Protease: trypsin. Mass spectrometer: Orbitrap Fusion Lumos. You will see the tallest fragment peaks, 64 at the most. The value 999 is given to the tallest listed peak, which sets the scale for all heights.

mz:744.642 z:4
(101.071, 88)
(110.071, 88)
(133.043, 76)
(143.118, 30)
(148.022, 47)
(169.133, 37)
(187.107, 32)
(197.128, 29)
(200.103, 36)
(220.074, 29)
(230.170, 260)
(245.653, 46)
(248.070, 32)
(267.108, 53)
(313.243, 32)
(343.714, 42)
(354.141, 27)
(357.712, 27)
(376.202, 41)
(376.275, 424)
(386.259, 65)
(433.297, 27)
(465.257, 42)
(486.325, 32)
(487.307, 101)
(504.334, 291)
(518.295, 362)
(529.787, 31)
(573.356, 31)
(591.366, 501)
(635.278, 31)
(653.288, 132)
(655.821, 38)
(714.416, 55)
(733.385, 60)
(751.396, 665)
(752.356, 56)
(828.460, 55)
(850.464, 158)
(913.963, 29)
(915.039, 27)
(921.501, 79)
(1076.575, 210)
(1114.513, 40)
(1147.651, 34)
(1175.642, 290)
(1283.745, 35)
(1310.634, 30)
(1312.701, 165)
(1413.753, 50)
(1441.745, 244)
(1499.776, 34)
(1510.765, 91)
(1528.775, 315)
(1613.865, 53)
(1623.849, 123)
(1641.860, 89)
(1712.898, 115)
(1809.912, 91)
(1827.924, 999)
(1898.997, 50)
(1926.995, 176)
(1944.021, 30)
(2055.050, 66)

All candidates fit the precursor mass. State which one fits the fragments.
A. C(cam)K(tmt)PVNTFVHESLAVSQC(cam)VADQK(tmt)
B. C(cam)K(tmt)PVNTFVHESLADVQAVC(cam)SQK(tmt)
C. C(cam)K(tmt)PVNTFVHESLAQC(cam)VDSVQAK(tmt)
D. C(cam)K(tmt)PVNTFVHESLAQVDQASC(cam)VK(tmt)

C(cam)K(tmt)PVNTFVHESLADVQAVC(cam)SQK(tmt), choice B.

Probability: 99%
Peak identities:
mz,ion
376.275,y1
504.334,y2
591.366,y3
751.396,y4
376.202,y4^2+
850.464,y5
921.501,y6
518.295,b2
714.416,b4
357.712,b4^2+
828.460,b5
465.257,b6^2+
1076.575,b7
1175.642,b8
1312.701,b9
1441.745,b10
1528.775,b11
1641.860,b12
1712.898,b13
1827.924,b14
1926.995,b15
2055.050,b16
486.325,y2-H2O
487.307,y2-NH3
573.356,y3-H2O
733.385,y4-H2O
529.787,b7-H2O^2+
1510.765,b11-H2O
1623.849,b12-H2O
1809.912,b14-H2O
133.043,a1
1147.651,a8
1413.753,a10
1613.865,a12
1898.997,a15
169.133,int. PV-CO
197.128,int. PV
200.103,int. QA
220.074,int. C(cam)S-CO
248.070,int. C(cam)S
267.108,int. HE
354.141,int. HES
101.071,immonium Q
110.071,immonium H
230.170,intact tag